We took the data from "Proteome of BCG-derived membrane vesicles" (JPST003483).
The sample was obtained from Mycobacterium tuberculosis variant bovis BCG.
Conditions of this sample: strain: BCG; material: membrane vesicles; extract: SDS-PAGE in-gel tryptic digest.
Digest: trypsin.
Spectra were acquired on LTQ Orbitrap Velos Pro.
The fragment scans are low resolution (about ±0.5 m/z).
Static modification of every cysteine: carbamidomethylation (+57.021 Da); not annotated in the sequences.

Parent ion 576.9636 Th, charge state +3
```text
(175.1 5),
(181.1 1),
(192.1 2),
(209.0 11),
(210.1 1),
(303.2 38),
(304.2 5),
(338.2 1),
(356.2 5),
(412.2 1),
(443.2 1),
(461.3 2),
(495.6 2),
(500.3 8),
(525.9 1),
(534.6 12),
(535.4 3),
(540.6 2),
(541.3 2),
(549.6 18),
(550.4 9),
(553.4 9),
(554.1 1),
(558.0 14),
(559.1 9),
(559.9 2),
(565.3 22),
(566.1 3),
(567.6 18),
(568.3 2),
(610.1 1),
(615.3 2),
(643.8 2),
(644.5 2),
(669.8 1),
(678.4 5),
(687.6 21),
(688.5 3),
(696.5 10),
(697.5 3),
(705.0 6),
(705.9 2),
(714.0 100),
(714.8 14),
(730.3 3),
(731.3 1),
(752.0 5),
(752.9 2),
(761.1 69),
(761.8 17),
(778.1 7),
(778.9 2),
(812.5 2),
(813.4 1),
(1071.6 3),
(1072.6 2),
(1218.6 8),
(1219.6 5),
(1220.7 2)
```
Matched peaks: y1+ = 175.1, y2+ = 303.2, y9++ = 558.0, y11++ = 643.8, y12++ = 687.6, y13++ = 761.1, y14+++ = 553.4, b2+ = 209.0, b3+ = 356.2, b7+ = 730.3, b13++ = 714.0, b14++ = 778.1, y12-H2O++ = 678.4, y13-H2O++ = 752.0, b13-H2O++ = 705.0, b7+ isotope = 731.3
Interpretation: AHFSGDDSKRPLDKR
Confidence: 99%
Backbone bonds with an ion: 8 of 14 | Source protein: 8-oxo-(d)GTP phosphatase (mutT1, P9WIY3) | Residues: 168-182 | Neutral mass: 1727.869 Da | Residues the ladder does not order: G5-D6, S8-D13